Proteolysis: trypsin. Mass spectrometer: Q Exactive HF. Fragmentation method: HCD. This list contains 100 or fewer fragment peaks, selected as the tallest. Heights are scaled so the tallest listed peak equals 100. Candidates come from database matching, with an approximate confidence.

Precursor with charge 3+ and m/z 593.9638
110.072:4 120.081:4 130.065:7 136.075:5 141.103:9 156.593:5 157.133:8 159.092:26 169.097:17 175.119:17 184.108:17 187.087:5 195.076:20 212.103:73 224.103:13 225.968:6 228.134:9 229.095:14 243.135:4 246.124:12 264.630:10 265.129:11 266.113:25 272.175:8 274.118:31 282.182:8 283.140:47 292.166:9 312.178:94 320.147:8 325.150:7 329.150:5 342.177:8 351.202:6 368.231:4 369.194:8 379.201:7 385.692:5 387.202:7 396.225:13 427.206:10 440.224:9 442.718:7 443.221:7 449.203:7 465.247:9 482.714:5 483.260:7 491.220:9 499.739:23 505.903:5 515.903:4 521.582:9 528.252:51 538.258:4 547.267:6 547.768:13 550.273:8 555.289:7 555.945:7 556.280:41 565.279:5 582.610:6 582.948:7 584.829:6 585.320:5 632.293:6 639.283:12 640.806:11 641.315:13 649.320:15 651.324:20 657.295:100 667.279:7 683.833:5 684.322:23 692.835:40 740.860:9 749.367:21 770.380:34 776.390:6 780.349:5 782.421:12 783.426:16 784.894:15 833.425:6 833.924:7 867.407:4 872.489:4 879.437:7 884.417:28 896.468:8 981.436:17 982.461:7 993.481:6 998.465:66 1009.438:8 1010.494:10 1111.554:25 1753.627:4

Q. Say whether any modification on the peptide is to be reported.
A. The answer is no.

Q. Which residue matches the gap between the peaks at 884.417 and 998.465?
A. Peak-to-peak difference 114.048; matches asparagine (N), residue mass 114.043.

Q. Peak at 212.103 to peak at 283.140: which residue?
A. The separation is 71.037, consistent with alanine (A) at residue mass 71.037.

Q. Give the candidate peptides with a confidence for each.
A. NPAISWINNLETDHR
Confidence: 99%
Other candidates: none found

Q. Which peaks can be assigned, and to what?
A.
175.119	y1
312.178	y2
156.593	y2++
427.206	y3
528.252	y4
264.630	y4++
657.295	y5
329.150	y5++
770.380	y6
385.692	y6++
884.417	y7
442.718	y7++
998.465	y8
499.739	y8++
1111.554	y9
556.280	y9++
649.320	y10++
692.835	y11++
749.367	y12++
784.894	y13++
833.425	y14++
212.103	b2
283.140	b3
396.225	b4
483.260	b5
782.421	b7
896.468	b8
639.283	y5-H2O
320.147	y5-H2O++
867.407	y7-NH3
981.436	y8-NH3
491.220	y8-NH3++
547.267	y9-H2O++
547.768	y9-NH3++
640.806	y10-NH3++
683.833	y11-H2O++
684.322	y11-NH3++
740.860	y12-NH3++
776.390	y13-NH3++
195.076	b2-NH3
265.129	b3-H2O
266.113	b3-NH3
379.201	b4-NH3
465.247	b5-H2O
651.324	b6-H2O
879.437	b8-NH3
993.481	b9-NH3
184.108	a2
368.231	a4
141.103	internal-PA-CO
169.097	internal-PA
228.134	internal-IN
229.095	internal-NN
243.135	internal-LE
246.124	internal-SW-CO
274.118	internal-SW
282.182	internal-PAI
342.177	internal-INN
369.194	internal-ISW-H2O
387.202	internal-ISW
555.289	internal-PAISW
110.072	immonium H
159.092	immonium W
443.221	y7++ isotope
833.924	y14++ isotope

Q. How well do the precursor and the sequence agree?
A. The mass error is -0.2 ppm, as the calculated m/z is 593.9639.

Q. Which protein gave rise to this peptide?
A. UDP-glucose ceramide glucosyltransferase-like 1 (uggt1, A0A8D3CES2), residues 444 to 458; number of other genes with the same peptide: 1.